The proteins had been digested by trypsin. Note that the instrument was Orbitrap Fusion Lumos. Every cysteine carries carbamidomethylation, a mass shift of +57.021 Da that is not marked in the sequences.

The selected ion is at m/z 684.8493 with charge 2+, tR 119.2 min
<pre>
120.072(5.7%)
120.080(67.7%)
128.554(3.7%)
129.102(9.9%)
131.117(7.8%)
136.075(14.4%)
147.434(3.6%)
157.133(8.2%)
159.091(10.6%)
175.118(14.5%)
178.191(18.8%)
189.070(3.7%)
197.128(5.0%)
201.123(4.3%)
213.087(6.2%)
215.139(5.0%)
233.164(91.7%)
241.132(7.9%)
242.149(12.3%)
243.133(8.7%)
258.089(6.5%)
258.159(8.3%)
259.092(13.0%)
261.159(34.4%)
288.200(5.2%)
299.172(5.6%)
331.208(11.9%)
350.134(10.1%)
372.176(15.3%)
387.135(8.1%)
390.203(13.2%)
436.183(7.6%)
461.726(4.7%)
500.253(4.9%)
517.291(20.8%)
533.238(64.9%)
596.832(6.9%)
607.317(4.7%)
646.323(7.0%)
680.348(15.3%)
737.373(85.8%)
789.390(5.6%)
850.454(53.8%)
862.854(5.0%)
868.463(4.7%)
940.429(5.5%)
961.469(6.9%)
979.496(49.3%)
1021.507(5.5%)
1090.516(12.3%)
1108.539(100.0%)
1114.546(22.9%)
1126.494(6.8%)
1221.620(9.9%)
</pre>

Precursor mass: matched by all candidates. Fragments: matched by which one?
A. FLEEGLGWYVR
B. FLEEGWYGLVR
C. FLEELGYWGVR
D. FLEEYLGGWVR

C = FLEELGYWGVR. Matched fragment ions of the b and y series: 8 for A, 7 for B, 11 for C and 8 for D.

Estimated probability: 0.99
Labelled peaks:
120.08,imm F
136.08,imm Y
159.09,imm W
175.12,y1
215.14,LE-28 internal
233.16,a2
243.13,LE internal
259.09,EE internal
261.16,b2
331.21,y3
372.18,LEE internal
390.20,b3
517.29,y4
680.35,y5
737.37,y6
850.45,y7
979.50,y8
1108.54,y9
1221.62,y10